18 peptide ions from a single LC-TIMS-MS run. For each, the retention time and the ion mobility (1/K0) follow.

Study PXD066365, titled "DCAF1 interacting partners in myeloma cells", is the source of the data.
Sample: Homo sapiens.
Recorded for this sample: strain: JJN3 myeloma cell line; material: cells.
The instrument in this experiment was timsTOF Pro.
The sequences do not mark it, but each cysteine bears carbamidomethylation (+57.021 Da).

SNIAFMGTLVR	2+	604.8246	83.9	0.897
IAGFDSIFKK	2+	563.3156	73.6	0.889
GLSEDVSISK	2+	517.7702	49.2	0.831
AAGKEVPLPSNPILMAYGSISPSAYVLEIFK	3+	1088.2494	115.8	1.092
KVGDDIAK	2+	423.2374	11.7	0.769
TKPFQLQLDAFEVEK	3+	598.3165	90.0	0.842
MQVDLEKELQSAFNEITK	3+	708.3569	108.8	0.879
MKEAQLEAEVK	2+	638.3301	41.9	0.944
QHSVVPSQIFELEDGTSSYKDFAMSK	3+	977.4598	92.8	1.044
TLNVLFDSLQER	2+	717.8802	92.9	0.978
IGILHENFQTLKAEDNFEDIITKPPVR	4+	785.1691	94.4	0.987
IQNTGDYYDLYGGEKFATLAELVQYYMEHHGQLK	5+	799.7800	110.5	0.979
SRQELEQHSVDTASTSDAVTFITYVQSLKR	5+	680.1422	93.1	0.906
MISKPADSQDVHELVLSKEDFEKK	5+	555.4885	62.4	0.818
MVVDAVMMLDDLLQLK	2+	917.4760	118.9	1.147
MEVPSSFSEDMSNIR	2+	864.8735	85.1	1.059
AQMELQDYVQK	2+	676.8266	63.4	0.951
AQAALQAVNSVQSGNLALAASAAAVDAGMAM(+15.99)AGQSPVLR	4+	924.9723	108.1	1.146